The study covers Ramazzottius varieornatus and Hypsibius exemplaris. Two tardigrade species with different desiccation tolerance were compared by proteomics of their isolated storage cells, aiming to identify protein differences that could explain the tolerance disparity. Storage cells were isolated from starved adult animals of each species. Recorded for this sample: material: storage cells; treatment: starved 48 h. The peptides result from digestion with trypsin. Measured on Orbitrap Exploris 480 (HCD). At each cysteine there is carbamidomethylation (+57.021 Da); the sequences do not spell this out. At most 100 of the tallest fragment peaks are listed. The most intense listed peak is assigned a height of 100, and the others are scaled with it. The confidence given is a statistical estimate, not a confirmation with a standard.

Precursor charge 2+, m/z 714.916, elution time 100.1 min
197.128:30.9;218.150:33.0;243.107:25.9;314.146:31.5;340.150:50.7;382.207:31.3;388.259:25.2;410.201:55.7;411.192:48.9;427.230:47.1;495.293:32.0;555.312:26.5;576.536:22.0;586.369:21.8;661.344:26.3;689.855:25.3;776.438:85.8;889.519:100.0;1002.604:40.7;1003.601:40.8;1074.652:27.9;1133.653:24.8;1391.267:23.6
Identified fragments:
218.150,y2 +AK
388.259,y4 +AV
776.438,y8
889.519,y9 +L
1002.604,y10 +I
427.230,b5
410.201,b5-NH3
243.107,internal-GAN
314.146,internal-GANA
1003.601,y10 iso1
Possible identities:
- LGANAILGISMAVAK 90%
PTMs: none
Chemical formula: C63H113N17O18S
Calculated mass: 1427.8170 Da
Matched intensity: 55%
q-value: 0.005
Protein's organism: Ramazzottius varieornatus
Precursor neutral mass: 1427.817 Da